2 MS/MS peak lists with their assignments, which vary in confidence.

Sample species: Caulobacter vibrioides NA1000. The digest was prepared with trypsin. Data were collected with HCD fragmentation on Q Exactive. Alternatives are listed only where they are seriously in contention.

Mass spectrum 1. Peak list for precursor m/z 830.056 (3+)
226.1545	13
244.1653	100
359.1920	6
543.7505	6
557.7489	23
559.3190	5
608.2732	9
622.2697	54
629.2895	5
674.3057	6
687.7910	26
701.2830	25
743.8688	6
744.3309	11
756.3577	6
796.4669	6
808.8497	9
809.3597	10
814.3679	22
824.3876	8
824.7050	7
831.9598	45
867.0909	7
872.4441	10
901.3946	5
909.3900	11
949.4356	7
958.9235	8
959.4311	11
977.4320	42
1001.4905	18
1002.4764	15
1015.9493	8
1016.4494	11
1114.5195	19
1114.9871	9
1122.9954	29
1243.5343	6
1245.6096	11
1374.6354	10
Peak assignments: 244.17 -> y2, 622.27 -> b10²⁺, 977.43 -> b8, 1123.00 -> b19²⁺, 687.79 -> b11²⁺, 701.28 -> b6, 557.75 -> b9²⁺, 814.37 -> b7, 1001.49 -> y9, 226.15 -> y2-H2O, 744.33 -> b12²⁺, 909.39 -> b15²⁺, 1245.61 -> y11, 1016.45 -> b17²⁺ iso1, 959.43 -> b16²⁺ iso1, 872.44 -> y8, 808.85 -> b13²⁺, 1015.95 -> b17²⁺, 958.92 -> b16²⁺, 949.44 -> a8, 756.36 -> y13²⁺, 1243.53 -> b10, 359.19 -> y3
Best candidate: [Formyl]-TREGNDLYHEMIESNVNVDPK
Probability correct: 65%
Next best: none
Measured neutral mass: 2487.146 Da

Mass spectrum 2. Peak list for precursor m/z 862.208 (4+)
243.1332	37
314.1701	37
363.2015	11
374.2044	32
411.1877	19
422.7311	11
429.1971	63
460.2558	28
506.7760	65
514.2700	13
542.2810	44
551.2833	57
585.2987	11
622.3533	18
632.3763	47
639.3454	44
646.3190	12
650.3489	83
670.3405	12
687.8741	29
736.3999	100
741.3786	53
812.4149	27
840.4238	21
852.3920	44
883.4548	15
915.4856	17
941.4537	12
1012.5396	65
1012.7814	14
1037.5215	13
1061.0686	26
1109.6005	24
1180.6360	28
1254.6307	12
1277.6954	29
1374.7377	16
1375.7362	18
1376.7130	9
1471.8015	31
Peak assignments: 736.40 -> y15²⁺, 1012.54 -> y10, 506.78 -> y10²⁺, 429.20 -> b4, 551.28 -> internal PPLAGD, 741.38 -> b7, 632.38 -> y6, 542.28 -> b5, 639.35 -> y13²⁺, 314.17 -> b3, 243.13 -> b2, 374.20 -> y7²⁺, 1471.80 -> y15, 687.87 -> y14²⁺, 1277.70 -> y13, 460.26 -> internal PPPPA, 1180.64 -> y12, 812.41 -> b8, 1061.07 -> y22²⁺, 411.19 -> b4-H2O, 1375.74 -> y14 iso1, 915.49 -> y9, 1374.74 -> y14, 883.45 -> b9, 1037.52 -> b11-H2O, 1254.63 -> b13, 670.34 -> b6, 363.20 -> internal PPPA
Best candidate: [Formyl]-TLADLQAAATAQAAPPLAGDVPPPPAPPADPAVAFK
Probability correct: 90%
Next best: none
Cleavages seen: 18 of 35
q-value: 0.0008
Measured neutral mass: 3444.803 Da